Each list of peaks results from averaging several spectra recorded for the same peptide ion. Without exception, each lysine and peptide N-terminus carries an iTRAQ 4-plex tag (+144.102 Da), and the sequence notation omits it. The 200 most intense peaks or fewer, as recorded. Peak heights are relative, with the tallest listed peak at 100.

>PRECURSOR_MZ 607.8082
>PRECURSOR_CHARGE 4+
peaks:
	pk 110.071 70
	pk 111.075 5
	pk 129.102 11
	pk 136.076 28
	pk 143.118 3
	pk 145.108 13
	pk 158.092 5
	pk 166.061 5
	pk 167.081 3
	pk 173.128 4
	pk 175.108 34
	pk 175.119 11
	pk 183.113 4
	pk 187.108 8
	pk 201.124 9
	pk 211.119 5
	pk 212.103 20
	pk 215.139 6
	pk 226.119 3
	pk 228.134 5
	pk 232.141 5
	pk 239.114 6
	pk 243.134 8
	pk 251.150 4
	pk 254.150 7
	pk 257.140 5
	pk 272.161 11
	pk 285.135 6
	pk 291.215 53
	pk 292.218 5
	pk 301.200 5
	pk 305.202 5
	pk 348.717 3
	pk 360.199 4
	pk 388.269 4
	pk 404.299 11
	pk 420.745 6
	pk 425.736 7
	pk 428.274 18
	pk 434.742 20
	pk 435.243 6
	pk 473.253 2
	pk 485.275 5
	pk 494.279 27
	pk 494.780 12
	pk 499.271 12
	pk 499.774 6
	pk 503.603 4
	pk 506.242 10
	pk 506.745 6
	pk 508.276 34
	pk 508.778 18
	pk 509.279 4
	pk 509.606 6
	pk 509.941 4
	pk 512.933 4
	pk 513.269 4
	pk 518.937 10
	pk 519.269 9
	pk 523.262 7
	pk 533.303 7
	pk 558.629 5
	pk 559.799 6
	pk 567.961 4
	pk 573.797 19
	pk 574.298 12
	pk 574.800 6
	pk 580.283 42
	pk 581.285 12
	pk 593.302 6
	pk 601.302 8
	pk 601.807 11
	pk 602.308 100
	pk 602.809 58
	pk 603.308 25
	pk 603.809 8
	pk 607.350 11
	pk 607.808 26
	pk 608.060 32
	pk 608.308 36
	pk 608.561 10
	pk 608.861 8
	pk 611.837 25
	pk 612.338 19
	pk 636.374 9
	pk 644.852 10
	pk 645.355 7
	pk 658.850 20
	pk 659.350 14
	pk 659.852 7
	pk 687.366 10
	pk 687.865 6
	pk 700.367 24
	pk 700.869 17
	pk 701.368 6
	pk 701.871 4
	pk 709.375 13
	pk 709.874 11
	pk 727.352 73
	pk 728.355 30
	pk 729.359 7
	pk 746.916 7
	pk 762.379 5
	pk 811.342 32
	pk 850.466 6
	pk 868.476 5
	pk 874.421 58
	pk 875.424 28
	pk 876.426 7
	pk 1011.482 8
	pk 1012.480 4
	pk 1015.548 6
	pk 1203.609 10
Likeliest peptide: GKYSGSFMGLTHFFGYQGR
Probability correct: 99%
Mods: only the fixed ones
Molecular formula: C107[13C]6H162N28[15N]2O28S
Bond coverage: 13 of 18
Order not fixed by the main ion series: G1-S6
Interpreted peaks: 175.119 y(1) +R, 232.141 y(2) +G, 360.199 y(3) +Q, 523.262 y(4) +Y, 580.283 y(5) +G, 727.352 y(6) +F, 874.421 y(7) +F, 1011.482 y(8) +H, 506.242 y(8)++, 868.476 b(6), 434.742 b(6)++, 1015.548 b(7) +F, 508.276 b(7)++, 573.797 b(8)++ +M, 1203.609 b(9) +G, 602.308 b(9)++, 658.850 b(10)++ +L, 709.375 b(11)++ +T, 518.937 b(12)+++ +H, 567.961 b(13)+++ +F, 158.092 y(1)-NH3, 850.466 b(6)-H2O, 425.736 b(6)-H2O++, 499.271 b(7)-H2O++, 593.302 b(9)-H2O++, 700.367 b(11)-H2O++, 607.808 parent++++, 211.119 internal TH-CO, 215.139 internal LT, 239.114 internal TH, 254.150 internal GLT-H2O, 257.140 internal HF-CO, 272.161 internal GLT, 285.135 internal HF, 110.071 immonium H, 136.076 immonium Y, 145.108 intact tag, 111.075 immonium H iso1, 435.243 b(6)++ iso1, 499.774 b(7)-H2O++ iso1, 506.745 y(8)++ iso1, 508.778 b(7)++ iso1, 509.279 b(7)++ iso2, 519.269 b(12)+++ iso1, 574.298 b(8)++ iso1, 574.800 b(8)++ iso2, 581.285 y(5) iso1, 602.809 b(9)++ iso1, 603.308 b(9)++ iso2, 603.809 b(9)++ iso3, 608.060 parent++++ iso1, 608.308 parent++++ iso2, 608.561 parent++++ iso3, 659.350 b(10)++ iso1, 659.852 b(10)++ iso2, 700.869 b(11)-H2O++ iso1, 701.368 b(11)-H2O++ iso2, 701.871 b(11)-H2O++ iso3, 709.874 b(11)++ iso1, 728.355 y(6) iso1, 729.359 y(6) iso2, 875.424 y(7) iso1, 876.426 y(7) iso2, 1012.480 y(8) iso1

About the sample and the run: The sample under study is from Plasmodium falciparum. Dissociation method: HCD.